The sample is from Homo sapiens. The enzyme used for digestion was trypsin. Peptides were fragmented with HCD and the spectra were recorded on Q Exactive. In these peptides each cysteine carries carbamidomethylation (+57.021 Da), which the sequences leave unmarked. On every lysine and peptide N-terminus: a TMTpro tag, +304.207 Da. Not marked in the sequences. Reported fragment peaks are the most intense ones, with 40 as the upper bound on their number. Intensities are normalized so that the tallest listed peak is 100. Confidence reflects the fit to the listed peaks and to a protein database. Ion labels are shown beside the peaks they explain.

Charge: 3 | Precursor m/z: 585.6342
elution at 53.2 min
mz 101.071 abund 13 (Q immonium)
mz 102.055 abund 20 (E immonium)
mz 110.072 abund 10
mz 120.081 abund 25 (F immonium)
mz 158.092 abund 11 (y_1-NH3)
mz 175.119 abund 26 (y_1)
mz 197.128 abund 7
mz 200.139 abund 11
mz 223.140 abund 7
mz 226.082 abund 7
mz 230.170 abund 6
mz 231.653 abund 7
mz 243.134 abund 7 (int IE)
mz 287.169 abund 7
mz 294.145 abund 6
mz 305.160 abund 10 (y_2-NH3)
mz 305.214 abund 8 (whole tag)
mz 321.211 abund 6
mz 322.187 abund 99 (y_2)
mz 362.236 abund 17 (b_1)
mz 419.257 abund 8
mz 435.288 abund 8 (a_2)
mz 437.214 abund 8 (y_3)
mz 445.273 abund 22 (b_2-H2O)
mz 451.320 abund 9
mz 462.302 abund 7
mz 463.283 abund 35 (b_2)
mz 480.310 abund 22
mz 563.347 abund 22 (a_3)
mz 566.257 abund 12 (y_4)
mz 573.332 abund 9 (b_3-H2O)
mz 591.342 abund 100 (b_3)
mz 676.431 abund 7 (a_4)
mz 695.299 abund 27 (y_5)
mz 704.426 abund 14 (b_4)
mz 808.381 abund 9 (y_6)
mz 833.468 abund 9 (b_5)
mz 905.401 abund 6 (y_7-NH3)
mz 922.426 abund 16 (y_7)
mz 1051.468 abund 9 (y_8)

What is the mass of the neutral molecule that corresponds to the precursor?
It is 1753.881 Da, since (m/z − 1.00728) × 3 gives that value.

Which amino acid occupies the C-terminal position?
R, that is, arginine.

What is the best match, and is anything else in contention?
GTQIENIEEDFR
Estimated confidence: 0.99

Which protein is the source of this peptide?
Alpha-actinin-1 (ACTN1, P12814), residues 49 to 60 (shared; other genes: 2).

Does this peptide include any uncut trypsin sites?
None.

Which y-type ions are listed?
y1, y2, y3, y4, y5, y6, y7 and y8.